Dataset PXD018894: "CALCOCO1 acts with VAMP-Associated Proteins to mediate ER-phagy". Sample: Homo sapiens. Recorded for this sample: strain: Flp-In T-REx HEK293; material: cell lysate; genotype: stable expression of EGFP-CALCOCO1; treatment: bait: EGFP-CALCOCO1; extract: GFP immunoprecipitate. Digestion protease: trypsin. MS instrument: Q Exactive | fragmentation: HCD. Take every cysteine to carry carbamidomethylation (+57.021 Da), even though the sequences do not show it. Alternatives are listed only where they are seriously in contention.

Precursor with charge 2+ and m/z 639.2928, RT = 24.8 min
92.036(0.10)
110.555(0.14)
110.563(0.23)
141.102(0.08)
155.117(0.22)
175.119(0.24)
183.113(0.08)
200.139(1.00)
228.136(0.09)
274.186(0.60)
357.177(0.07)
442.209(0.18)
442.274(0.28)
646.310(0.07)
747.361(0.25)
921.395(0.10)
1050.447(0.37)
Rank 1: NLEEMEEEVR
Conf.: fair
Close rivals: n/a
Observed mass: 1276.571 Da
Identified fragments:
175.119 → y1
200.139 → a2
228.136 → b2
274.186 → y2
357.177 → b3
921.395 → y7
1050.447 → y8